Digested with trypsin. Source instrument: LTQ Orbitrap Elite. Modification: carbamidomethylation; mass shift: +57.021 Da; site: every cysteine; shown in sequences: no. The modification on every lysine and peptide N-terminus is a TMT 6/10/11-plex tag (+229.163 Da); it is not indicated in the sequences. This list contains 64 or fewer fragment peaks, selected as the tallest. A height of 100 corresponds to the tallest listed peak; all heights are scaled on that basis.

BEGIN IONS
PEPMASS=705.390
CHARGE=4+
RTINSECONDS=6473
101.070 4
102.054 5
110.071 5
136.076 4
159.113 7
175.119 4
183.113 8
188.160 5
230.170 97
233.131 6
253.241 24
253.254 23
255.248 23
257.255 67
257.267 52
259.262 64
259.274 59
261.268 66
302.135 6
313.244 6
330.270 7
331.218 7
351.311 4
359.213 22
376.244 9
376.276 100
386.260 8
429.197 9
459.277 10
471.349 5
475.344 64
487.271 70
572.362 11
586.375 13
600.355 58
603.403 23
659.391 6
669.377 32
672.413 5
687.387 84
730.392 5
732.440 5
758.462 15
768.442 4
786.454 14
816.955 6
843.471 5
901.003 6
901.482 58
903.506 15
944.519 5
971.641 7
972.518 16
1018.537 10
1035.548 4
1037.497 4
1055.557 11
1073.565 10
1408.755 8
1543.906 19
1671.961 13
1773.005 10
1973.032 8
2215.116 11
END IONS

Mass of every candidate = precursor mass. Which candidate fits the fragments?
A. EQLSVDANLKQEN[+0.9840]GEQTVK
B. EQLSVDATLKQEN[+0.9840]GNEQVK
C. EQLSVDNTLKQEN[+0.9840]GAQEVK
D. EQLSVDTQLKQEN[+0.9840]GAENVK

EQLSVDATLKQEN[+0.9840]GNEQVK, listed as B.

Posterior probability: 0.98
Ion assignments: Imm-Q = 101.070; Imm-E = 102.054; cleaved tag = 230.170; int(SVD) = 302.135; a1 = 331.218; b1 = 359.213; y1 = 376.276; a2 = 459.277; int(LK) = 471.349; y2 = 475.344; b2 = 487.271; a3 = 572.362; y3-NH3 = 586.375; b3 = 600.355; y3 = 603.403; a4 = 659.391; b4-H2O = 669.377; b4 = 687.387; int(KQEN[+0.9840]) = 730.392; y4 = 732.440; a5 = 758.462; b5-H2O = 768.442; b5 = 786.454; y10^2 = 816.955; b12^2 = 901.003; b6 = 901.482; y6 = 903.506; a7 = 944.519; b7 = 972.518; y7 = 1018.537; b15-NH3^2 = 1035.548; b8-H2O = 1055.557; b8 = 1073.565; b10 = 1543.906; b11 = 1671.961